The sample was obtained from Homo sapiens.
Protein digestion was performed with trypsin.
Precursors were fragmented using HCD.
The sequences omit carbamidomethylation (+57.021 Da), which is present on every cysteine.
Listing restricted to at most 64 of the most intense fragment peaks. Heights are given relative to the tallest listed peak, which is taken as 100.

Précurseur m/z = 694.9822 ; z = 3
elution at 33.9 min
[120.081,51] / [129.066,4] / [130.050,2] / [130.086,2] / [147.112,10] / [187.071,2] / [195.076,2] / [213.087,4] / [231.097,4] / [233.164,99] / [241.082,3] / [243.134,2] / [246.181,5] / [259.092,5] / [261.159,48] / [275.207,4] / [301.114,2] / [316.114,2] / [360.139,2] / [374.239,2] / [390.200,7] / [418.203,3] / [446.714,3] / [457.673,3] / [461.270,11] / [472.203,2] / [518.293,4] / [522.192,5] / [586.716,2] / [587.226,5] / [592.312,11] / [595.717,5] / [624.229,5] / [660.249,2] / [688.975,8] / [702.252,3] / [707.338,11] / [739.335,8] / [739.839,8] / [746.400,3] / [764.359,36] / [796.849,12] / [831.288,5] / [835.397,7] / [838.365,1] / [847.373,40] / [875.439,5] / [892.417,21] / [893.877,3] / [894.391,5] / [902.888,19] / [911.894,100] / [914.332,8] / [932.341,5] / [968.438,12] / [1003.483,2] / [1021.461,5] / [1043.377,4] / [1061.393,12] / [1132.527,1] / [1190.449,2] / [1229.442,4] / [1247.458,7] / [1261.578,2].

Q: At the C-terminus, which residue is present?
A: K, lysine.

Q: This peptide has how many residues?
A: 17 residues.

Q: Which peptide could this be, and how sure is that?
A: FLETDSEEEQEEVNEKK
Est. probability: 0.99

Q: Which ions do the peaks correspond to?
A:
y1: 147.112
y2: 275.207
y4: 518.293
y6: 746.400
y7: 875.439
y10: 1261.578
y12++: 739.335
y13++: 796.849
y14++: 847.373
y15++: 911.894
y16++: 968.438
b2: 261.159
b3: 390.200
y1-NH3: 130.086
y14-H2O++: 838.365
y15-H2O++: 902.888
a2: 233.164
prec-H2O+++: 688.975
internal-ET-H2O: 213.087
internal-ET: 231.097
internal-EE-H2O: 241.082
internal-LE: 243.134
internal-EE: 259.092
Imm-F: 120.081
y12++ 13C: 739.839
Likely co-fragmented peptide: IGDGEDDETEEGAGDMSQVK/3 at m/z 694.62, with y2 246.181, y3 374.239, y4 461.270, b5 472.203, b6 587.226, y5 592.312, b7 702.252, y6 707.338, y7 764.359, y8 835.397, y9 892.417, b9 932.341, y10 1021.461, b10 1061.393, b12 1247.458